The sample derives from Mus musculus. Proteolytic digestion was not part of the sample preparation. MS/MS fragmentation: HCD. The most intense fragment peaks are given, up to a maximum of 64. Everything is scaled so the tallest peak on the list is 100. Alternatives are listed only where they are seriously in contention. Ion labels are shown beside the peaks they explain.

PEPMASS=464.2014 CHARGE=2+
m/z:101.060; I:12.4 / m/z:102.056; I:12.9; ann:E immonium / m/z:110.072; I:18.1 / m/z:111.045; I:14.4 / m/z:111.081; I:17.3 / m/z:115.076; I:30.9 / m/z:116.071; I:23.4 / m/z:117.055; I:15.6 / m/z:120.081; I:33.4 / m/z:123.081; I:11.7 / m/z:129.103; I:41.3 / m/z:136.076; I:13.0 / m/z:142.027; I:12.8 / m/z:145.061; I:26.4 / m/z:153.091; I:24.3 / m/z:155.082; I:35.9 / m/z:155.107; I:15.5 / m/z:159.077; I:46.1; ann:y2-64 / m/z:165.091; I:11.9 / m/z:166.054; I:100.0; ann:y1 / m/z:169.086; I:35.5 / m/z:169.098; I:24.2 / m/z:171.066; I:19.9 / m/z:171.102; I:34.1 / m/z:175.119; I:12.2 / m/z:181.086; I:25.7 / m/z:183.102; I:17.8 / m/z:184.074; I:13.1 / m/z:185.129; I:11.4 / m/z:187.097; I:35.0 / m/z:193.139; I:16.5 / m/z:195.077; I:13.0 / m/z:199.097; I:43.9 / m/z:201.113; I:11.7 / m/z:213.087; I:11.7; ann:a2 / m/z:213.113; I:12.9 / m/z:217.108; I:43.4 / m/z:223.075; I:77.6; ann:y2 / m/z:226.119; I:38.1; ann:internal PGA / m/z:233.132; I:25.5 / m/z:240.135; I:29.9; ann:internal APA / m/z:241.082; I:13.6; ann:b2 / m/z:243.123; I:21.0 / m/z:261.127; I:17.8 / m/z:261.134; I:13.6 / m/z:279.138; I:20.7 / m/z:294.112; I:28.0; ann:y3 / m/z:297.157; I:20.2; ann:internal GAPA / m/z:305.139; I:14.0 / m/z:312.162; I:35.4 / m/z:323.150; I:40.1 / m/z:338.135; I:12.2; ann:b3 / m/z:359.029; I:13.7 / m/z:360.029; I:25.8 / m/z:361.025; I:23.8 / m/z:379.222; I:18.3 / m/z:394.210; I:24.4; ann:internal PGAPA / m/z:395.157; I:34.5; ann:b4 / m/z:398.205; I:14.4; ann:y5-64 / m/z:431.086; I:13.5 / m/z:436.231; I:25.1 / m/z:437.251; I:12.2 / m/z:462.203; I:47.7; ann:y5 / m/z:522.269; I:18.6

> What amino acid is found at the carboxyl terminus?
M (methionine).

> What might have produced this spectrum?
(pyro)-QEPGAPAAGM(ox)
Conf.: confident, 99%

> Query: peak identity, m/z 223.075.
Ion y2 is the peak at m/z 223.075: the last 2 residues (GM), charge 1+.